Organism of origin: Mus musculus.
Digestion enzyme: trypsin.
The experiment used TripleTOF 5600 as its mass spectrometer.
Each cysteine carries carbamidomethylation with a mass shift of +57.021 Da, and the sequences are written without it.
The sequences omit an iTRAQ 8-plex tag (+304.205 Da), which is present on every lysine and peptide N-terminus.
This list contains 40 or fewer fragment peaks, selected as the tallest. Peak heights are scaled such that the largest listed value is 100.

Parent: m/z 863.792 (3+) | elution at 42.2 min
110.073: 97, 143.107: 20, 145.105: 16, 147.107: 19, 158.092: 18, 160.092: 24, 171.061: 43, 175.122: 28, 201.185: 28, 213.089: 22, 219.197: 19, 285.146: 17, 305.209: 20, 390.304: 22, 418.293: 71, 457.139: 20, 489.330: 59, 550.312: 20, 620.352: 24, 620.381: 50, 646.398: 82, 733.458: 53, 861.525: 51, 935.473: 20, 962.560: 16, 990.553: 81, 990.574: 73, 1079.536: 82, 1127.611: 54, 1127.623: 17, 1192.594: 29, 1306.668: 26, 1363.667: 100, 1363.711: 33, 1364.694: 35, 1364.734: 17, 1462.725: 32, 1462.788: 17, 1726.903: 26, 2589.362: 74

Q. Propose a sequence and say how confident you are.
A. LAMLQEHVGNLGSSSDLASTVR 99%

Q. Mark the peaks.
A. 110.073 (Imm-H), 158.092 (y1-17), 175.122 (y1), 390.304 (a1), 418.293 (b1), 489.330 (b2), 620.381 (b3), 646.398 (y6), 733.458 (b4), 861.525 (b5), 935.473 (y9), 962.560 (a6), 990.553 (b6), 1079.536 (y11), 1127.623 (b7), 1192.594 (y12), 1306.668 (y13), 1363.667 (y14), 1462.725 (y15), 2589.362 (prec)

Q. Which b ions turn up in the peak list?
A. b1, b2, b3, b4, b5, b6 and b7.

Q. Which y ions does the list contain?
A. y1, y6, y9, y11, y12, y13, y14 and y15.

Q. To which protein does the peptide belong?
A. Cytoskeleton-associated protein 4 (Ckap4, Q8BMK4), residues 428 to 449.

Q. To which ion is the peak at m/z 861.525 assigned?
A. The ion b5 accounts for m/z 861.525: the first 5 residues (LAMLQ), charge 1+.